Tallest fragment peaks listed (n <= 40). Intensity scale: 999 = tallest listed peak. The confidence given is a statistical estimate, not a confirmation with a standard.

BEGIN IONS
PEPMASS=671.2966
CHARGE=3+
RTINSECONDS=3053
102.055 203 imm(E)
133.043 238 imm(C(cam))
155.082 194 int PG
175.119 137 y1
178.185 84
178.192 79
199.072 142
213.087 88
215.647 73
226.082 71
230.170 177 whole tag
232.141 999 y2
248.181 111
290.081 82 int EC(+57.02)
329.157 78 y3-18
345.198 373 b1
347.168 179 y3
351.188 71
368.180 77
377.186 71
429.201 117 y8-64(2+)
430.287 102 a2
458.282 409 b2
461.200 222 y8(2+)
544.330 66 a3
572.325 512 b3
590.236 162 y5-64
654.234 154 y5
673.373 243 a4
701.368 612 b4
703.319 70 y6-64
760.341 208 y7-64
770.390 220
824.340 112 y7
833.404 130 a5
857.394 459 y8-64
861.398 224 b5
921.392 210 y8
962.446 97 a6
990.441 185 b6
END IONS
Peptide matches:
#1 (+229.16)-DINEC(+57.02)ETPGIC(+57.02)M(+15.99)N(+0.98)GR (high)
Modified residues: a TMT 6/10/11-plex tag on the N-terminus, carbamidomethylation on C5, carbamidomethylation on C11, oxidation on M12 and deamidation on N13 | Share of listed intensity explained: 86% | Backbone bonds with an ion: 12 of 14 | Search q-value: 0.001

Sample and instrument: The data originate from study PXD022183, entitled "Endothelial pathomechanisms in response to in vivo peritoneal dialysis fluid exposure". Sampled organism(s): Homo sapiens. The peptides come from proteins digested with trypsin. Fragment spectra were generated by HCD and measured on Q Exactive.